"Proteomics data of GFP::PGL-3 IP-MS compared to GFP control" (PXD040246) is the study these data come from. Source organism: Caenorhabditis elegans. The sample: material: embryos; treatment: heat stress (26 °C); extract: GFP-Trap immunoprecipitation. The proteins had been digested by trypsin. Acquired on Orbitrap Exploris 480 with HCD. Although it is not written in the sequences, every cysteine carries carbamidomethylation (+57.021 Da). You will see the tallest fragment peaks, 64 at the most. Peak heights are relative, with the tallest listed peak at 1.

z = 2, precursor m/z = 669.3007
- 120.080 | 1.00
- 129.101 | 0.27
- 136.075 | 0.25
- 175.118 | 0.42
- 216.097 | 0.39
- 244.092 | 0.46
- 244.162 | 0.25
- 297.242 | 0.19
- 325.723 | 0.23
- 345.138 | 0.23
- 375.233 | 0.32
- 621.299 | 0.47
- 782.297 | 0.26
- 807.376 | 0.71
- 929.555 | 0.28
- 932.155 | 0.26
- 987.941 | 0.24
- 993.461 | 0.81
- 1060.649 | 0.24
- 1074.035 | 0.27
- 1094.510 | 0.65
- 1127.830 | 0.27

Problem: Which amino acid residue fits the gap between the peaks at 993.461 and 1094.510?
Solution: Taking the difference yields 101.049, in agreement with threonine (T), residue mass 101.048.

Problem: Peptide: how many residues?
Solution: The peptide has 10 residues.

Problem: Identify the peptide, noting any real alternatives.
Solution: NETWWMDVTR, probability 99%

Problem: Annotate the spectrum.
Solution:
175.118	y(1)+
375.233	y(3)+
621.299	y(5)+
807.376	y(6)+
993.461	y(7)+
1094.510	y(8)+
244.092	b(2)+
345.138	b(3)+
216.097	a(2)+

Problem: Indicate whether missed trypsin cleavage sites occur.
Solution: None were missed.

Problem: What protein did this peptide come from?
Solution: Splicing factor Cactin (cacn-1, G5EG14), residues 260 to 269.

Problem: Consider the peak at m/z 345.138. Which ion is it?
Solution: m/z 345.138 is assigned as b(3)+, that is, the first 3 residues (NET), charge 1+.

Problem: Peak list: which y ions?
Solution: y1, y3, y5, y6, y7 and y8.